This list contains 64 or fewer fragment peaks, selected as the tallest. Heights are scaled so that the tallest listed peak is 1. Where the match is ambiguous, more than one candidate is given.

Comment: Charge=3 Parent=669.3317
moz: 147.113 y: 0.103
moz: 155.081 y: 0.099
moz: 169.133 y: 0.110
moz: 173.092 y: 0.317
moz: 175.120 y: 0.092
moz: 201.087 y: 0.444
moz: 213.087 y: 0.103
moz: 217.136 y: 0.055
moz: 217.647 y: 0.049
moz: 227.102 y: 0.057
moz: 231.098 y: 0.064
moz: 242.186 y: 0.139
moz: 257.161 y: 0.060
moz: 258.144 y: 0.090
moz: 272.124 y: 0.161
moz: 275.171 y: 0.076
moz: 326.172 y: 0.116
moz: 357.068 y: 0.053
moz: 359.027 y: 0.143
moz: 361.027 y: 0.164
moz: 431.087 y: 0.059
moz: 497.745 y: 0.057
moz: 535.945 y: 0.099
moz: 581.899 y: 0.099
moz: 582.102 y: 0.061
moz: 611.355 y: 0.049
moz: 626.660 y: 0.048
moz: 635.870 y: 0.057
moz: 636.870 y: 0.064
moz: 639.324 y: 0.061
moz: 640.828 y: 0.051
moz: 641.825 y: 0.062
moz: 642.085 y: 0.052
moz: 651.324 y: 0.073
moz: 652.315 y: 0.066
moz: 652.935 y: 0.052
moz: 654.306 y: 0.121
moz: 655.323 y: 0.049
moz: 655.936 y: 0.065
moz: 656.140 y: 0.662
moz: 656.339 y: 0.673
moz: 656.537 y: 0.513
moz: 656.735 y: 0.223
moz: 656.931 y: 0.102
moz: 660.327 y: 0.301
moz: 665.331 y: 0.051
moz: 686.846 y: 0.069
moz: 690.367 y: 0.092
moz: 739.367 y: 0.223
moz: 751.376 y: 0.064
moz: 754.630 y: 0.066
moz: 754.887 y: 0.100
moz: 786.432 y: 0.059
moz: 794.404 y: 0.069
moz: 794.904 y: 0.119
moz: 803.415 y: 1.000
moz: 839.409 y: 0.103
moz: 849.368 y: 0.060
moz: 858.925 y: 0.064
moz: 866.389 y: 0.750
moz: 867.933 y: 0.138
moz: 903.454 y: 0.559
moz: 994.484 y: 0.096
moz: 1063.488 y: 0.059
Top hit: AEAEPEVEVEVYRRDSK
Conf.: high
PTMs: none; Intensity explained: 33%
Peaks accounted for:
moz: 147.113 y: 0.103 label: y1
moz: 155.081 y: 0.099 label: none
moz: 169.133 y: 0.110 label: none
moz: 173.092 y: 0.317 label: a2
moz: 175.120 y: 0.092 label: none
moz: 201.087 y: 0.444 label: b2
moz: 213.087 y: 0.103 label: none
moz: 217.136 y: 0.055 label: none
moz: 217.647 y: 0.049 label: none
moz: 227.102 y: 0.057 label: none
moz: 231.098 y: 0.064 label: none
moz: 242.186 y: 0.139 label: none
moz: 257.161 y: 0.060 label: none
moz: 258.144 y: 0.090 label: none
moz: 272.124 y: 0.161 label: b3
moz: 275.171 y: 0.076 label: none
moz: 326.172 y: 0.116 label: int PEV
moz: 357.068 y: 0.053 label: none
moz: 359.027 y: 0.143 label: none
moz: 361.027 y: 0.164 label: none
moz: 431.087 y: 0.059 label: none
moz: 497.745 y: 0.057 label: none
moz: 535.945 y: 0.099 label: none
moz: 581.899 y: 0.099 label: none
moz: 582.102 y: 0.061 label: none
moz: 611.355 y: 0.049 label: none
moz: 626.660 y: 0.048 label: none
moz: 635.870 y: 0.057 label: none
moz: 636.870 y: 0.064 label: none
moz: 639.324 y: 0.061 label: none
moz: 640.828 y: 0.051 label: y10²⁺
moz: 641.825 y: 0.062 label: none
moz: 642.085 y: 0.052 label: none
moz: 651.324 y: 0.073 label: none
moz: 652.315 y: 0.066 label: none
moz: 652.935 y: 0.052 label: none
moz: 654.306 y: 0.121 label: none
moz: 655.323 y: 0.049 label: none
moz: 655.936 y: 0.065 label: none
moz: 656.140 y: 0.662 label: none
moz: 656.339 y: 0.673 label: none
moz: 656.537 y: 0.513 label: none
moz: 656.735 y: 0.223 label: none
moz: 656.931 y: 0.102 label: none
moz: 660.327 y: 0.301 label: none
moz: 665.331 y: 0.051 label: none
moz: 686.846 y: 0.069 label: none
moz: 690.367 y: 0.092 label: y11²⁺
moz: 739.367 y: 0.223 label: none
moz: 751.376 y: 0.064 label: none
moz: 754.630 y: 0.066 label: none
moz: 754.887 y: 0.100 label: y12²⁺
moz: 786.432 y: 0.059 label: none
moz: 794.404 y: 0.069 label: y13-H2O²⁺
moz: 794.904 y: 0.119 label: y13-NH3²⁺
moz: 803.415 y: 1.000 label: y13²⁺
moz: 839.409 y: 0.103 label: none
moz: 849.368 y: 0.060 label: none
moz: 858.925 y: 0.064 label: y14-H2O²⁺
moz: 866.389 y: 0.750 label: none
moz: 867.933 y: 0.138 label: y14²⁺
moz: 903.454 y: 0.559 label: y15²⁺
moz: 994.484 y: 0.096 label: none
moz: 1063.488 y: 0.059 label: none

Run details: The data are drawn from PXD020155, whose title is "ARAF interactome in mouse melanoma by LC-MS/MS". The analysed material came from Mus musculus. Sample details: strain: NRAS-mutated mouse melanoma cells; material: cultured melanoma cells; medium: HAM F-12 with 10% fetal bovine serum; extract: anti-ARAF immunoprecipitation, on-bead tryptic digest. Enzymatic digestion was performed using trypsin. For these measurements the instrument was Q Exactive HF-X and fragmentation was done by HCD.